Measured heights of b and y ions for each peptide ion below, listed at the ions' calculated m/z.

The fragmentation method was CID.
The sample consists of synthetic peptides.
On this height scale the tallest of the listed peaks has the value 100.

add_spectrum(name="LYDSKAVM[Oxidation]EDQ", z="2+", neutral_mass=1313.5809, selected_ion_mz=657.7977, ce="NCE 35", Mz=[262.103, 277.155, 304.158, 339.676, 391.146, 392.182, 462.211, 462.728, 479.214, 527.250, 538.181, 584.763, 601.256, 607.309, 637.250, 678.346, 708.287, 777.414, 836.382, 923.414, 924.450, 1038.441, 1053.492, 1168.519], rel_int=[12, 16, 2, 1, 19, 28, 1, 2, 8, 12, 97, 32, 12, 39, 30, 17, 27, 100, 15, 30, 74, 62, 35, 70], annotation=["y2", "b2", "b5^2", "b6^2", "y3", "b3", "y8^2", "b8^2", "b4", "b9^2", "y4", "b10^2", "y10^2", "b5", "y5", "b6", "y6", "b7", "y7", "y8", "b8", "y9", "b9", "b10"])

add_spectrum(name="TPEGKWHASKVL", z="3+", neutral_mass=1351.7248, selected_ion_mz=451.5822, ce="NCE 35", Mz=[199.108, 231.170, 327.700, 328.150, 418.706, 420.740, 497.741, 513.267, 517.334, 561.788, 577.819, 611.322, 626.346], rel_int=[4, 2, 2, 3, 100, 3, 2, 24, 7, 9, 27, 14, 8], annotation=["b2", "y2", "y6^2", "b3", "b7^2", "y7^2", "b9^2", "b5", "y5", "b10^2", "y10^2", "b11^2", "y11^2"])

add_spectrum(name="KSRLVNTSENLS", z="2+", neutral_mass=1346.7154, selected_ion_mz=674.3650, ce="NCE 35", Mz=[216.134, 372.235, 443.759, 485.319, 508.280, 549.251, 565.302, 584.388, 621.844, 650.299, 698.431, 764.342, 799.478, 886.510, 976.495, 1015.553, 1129.596, 1132.596, 1219.628], rel_int=[1, 2, 3, 2, 5, 3, 38, 13, 100, 2, 8, 3, 5, 3, 1, 12, 3, 1, 8], annotation=["b2", "b3", "b8^2", "b4", "b9^2", "y5", "b10^2", "b5", "b11^2", "y6", "b6", "y7", "b7", "b8", "y9", "b9", "b10", "y10", "y11"])

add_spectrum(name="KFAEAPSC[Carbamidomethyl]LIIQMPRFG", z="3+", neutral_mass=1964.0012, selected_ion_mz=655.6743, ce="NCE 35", Mz=[223.108, 304.155, 347.208, 368.184, 379.209, 424.726, 476.262, 481.268, 502.747, 537.810, 547.287, 559.289, 607.302, 615.831, 617.825, 644.340, 679.860, 709.868, 731.372, 735.361, 745.386, 793.907, 809.908, 845.426, 848.445, 871.958, 891.403, 918.960, 945.492, 961.529, 1004.487, 1117.571, 1230.655], rel_int=[3, 1, 1, 4, 2, 17, 100, 5, 7, 2, 21, 40, 51, 31, 8, 3, 49, 6, 6, 49, 55, 3, 2, 1, 38, 25, 3, 7, 2, 6, 9, 15, 5], annotation=["y2", "y5^2", "b3", "y6^2", "y3", "y7^2", "y4", "y8^2", "b9^2", "y9^2", "b5", "b10^2", "y5", "b11^2", "y10^2", "b6", "b12^2", "y12^2", "b7", "y6", "y13^2", "b14^2", "y14^2", "y15^2", "y7", "b15^2", "b8", "y16^2", "b16^2", "y8", "b9", "b10", "b11"])

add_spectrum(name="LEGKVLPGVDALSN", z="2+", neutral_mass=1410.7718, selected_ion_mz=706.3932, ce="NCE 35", Mz=[243.134, 300.155, 333.177, 369.231, 397.742, 428.250, 519.241, 527.319, 540.308, 556.819, 585.330, 618.309, 640.403, 649.851, 675.331, 737.456, 885.468, 984.536, 1079.609, 1169.652], rel_int=[4, 2, 6, 2, 4, 23, 4, 65, 7, 2, 13, 7, 48, 14, 7, 2, 100, 8, 21, 12], annotation=["b2", "b3", "y3", "b7^2", "b8^2", "b4", "y5", "b5", "b11^2", "y11^2", "y12^2", "y6", "b6", "y13^2", "y7", "b7", "y9", "y10", "b11", "y12"])

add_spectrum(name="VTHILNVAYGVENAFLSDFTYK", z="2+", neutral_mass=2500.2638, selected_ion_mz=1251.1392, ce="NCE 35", Mz=[411.224, 451.266, 558.292, 564.350, 648.851, 667.817, 673.319, 678.393, 705.872, 717.351, 760.351, 777.462, 848.499, 873.435, 912.446, 969.468, 1011.562, 1020.504, 1026.010, 1068.584, 1082.552, 1091.541, 1096.555, 1151.081, 1167.652, 1178.086, 1201.605, 1205.584, 1296.695, 1334.626, 1410.738, 1433.695, 1481.775, 1490.716, 1628.843, 1653.780, 1724.817, 1741.927, 1823.885, 1828.959, 1937.928, 1943.986], rel_int=[4, 13, 12, 11, 3, 1, 10, 19, 1, 2, 33, 55, 40, 25, 4, 1, 69, 27, 2, 22, 1, 11, 4, 14, 46, 4, 3, 31, 14, 57, 8, 19, 18, 100, 16, 68, 87, 15, 15, 4, 23, 7], annotation=["y3", "b4", "y4", "b5", "b12^2", "y11^2", "y5", "b6", "b13^2", "y12^2", "y6", "b7", "b8", "y7", "y16^2", "y17^2", "b9", "y8", "y18^2", "b10", "y19^2", "y9", "b20^2", "y20^2", "b11", "b21^2", "y21^2", "y10", "b12", "y11", "b13", "y12", "b14", "y13", "b15", "y14", "y15", "b16", "y16", "b17", "y17", "b18"])

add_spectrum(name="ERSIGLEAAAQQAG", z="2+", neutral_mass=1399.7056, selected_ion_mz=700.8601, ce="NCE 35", Mz=[275.135, 286.151, 373.183, 403.194, 428.730, 464.248, 474.231, 486.267, 499.767, 543.289, 545.268, 563.796, 616.305, 627.826, 636.339, 656.373, 663.344, 745.348, 785.415, 856.452, 858.432, 915.453, 927.489, 998.527, 1028.537, 1115.569, 1126.585, 1254.644], rel_int=[10, 4, 5, 10, 1, 4, 15, 15, 9, 5, 19, 22, 20, 80, 17, 34, 100, 18, 27, 30, 4, 13, 49, 40, 5, 7, 32, 2], annotation=["y3", "b2", "b3", "y4", "b8^2", "b9^2", "y5", "b4", "b10^2", "b5", "y6", "b11^2", "y7", "b12^2", "y13^2", "b6", "b13^2", "y8", "b7", "b8", "y9", "y10", "b9", "b10", "y11", "y12", "b11", "b12"])

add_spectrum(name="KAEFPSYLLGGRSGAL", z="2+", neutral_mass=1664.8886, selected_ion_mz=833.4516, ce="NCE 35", Mz=[329.182, 347.193, 476.250, 547.304, 560.315, 573.303, 582.308, 595.830, 617.337, 660.335, 669.364, 703.875, 730.421, 732.386, 733.886, 767.904, 769.404, 823.398, 843.505, 936.483, 1006.568, 1049.567, 1093.600, 1106.588, 1163.609, 1190.653, 1319.711, 1337.721, 1406.743, 1466.764, 1537.801], rel_int=[3, 4, 13, 1, 6, 2, 1, 3, 29, 8, 6, 4, 21, 3, 3, 21, 7, 8, 13, 8, 8, 11, 9, 3, 1, 100, 2, 21, 1, 7, 9], annotation=["b3", "y4", "b4", "y11^2", "y6", "b5", "b11^2", "y12^2", "y7", "b6", "y13^2", "b13^2", "y8", "b14^2", "y14^2", "b15^2", "y15^2", "b7", "y9", "b8", "y10", "b9", "y11", "b10", "b11", "y12", "b12", "y13", "b13", "y14", "y15"])

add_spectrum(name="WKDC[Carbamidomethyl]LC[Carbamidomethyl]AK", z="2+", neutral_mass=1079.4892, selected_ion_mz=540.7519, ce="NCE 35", Mz=[218.150, 315.182, 378.181, 430.208, 447.712, 467.699, 491.265, 651.295, 703.323, 766.322, 863.354, 894.417, 934.391], rel_int=[2, 7, 6, 6, 14, 5, 3, 16, 2, 100, 2, 7, 12], annotation=["y2", "b2", "y3", "b3", "y7^2", "b7^2", "y4", "y5", "b5", "y6", "b6", "y7", "b7"])

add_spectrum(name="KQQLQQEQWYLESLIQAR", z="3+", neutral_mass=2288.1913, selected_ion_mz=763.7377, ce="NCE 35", Mz=[246.156, 374.215, 385.219, 442.235, 465.274, 487.299, 498.303, 506.265, 546.806, 599.304, 600.383, 626.362, 639.846, 680.836, 687.415, 703.875, 737.378, 754.421, 801.899, 816.457, 832.426, 845.415, 883.463, 896.455, 901.957, 929.541, 952.997, 958.499, 1011.522, 1017.026, 1022.529, 1058.047, 1081.055, 1092.605, 1197.601, 1278.684, 1360.664], rel_int=[6, 24, 1, 1, 2, 100, 5, 2, 2, 11, 19, 7, 4, 26, 36, 4, 31, 41, 44, 37, 4, 34, 7, 3, 89, 26, 1, 70, 6, 3, 56, 32, 4, 10, 4, 2, 3], annotation=["y2", "y3", "b3", "b7^2", "y8^2", "y4", "b4", "b8^2", "y9^2", "b9^2", "y5", "b5", "y10^2", "b10^2", "y6", "y11^2", "b11^2", "b6", "b12^2", "y7", "y13^2", "b13^2", "b7", "y14^2", "b14^2", "y8", "y15^2", "b15^2", "b8", "y16^2", "b16^2", "b17^2", "y17^2", "y9", "b9", "y10", "b10"])

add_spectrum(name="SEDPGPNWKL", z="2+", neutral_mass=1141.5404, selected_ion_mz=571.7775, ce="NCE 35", Mz=[217.082, 260.197, 332.109, 357.700, 406.227, 429.162, 446.276, 463.740, 486.183, 506.230, 528.261, 560.319, 583.236, 657.372, 697.279, 714.393, 811.446, 883.358, 926.473, 1011.453], rel_int=[27, 28, 65, 2, 28, 3, 9, 42, 8, 10, 1, 1, 3, 7, 10, 7, 100, 43, 47, 5], annotation=["b2", "y2", "b3", "y6^2", "y7^2", "b4", "y3", "y8^2", "b5", "b9^2", "y9^2", "y4", "b6", "y5", "b7", "y6", "y7", "b8", "y8", "b9"])

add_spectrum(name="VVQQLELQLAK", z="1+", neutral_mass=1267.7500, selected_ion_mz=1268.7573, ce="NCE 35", Mz=[455.261, 459.293, 568.345, 572.377, 697.388, 701.419, 810.472, 814.503, 938.531, 942.562, 1051.615, 1070.620, 1122.652, 1169.689], rel_int=[12, 19, 29, 43, 47, 28, 76, 21, 72, 11, 100, 18, 50, 3], annotation=["b4", "y4", "b5", "y5", "b6", "y6", "b7", "y7", "b8", "y8", "b9", "y9", "b10", "y10"])

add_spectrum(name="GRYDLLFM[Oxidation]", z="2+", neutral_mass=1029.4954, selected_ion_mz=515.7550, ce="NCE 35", Mz=[166.053, 214.130, 313.122, 426.206, 433.232, 487.244, 492.220, 539.290, 605.304, 718.388, 817.380, 865.457], rel_int=[26, 3, 91, 16, 8, 3, 6, 3, 20, 100, 2, 77], annotation=["y1", "b2", "y2", "y3", "b7^2", "y7^2", "b4", "y4", "b5", "b6", "y6", "b7"])

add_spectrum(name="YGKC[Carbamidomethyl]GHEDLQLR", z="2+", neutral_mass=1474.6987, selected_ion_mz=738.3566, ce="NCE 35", Mz=[349.187, 352.153, 416.262, 455.741, 509.218, 529.346, 530.729, 564.267, 566.239, 594.759, 628.314, 644.373, 651.301, 656.825, 703.298, 773.415, 832.341, 910.474, 947.368, 967.496, 1060.452, 1127.526, 1188.510, 1301.594], rel_int=[8, 3, 38, 11, 30, 100, 30, 35, 22, 3, 81, 49, 22, 32, 43, 49, 22, 35, 65, 81, 27, 81, 14, 16], annotation=["b3", "b6^2", "y3", "y7^2", "b4", "y4", "b9^2", "y9^2", "b5", "b10^2", "y10^2", "y5", "b11^2", "y11^2", "b6", "y6", "b7", "y7", "b8", "y8", "b9", "y9", "b10", "b11"])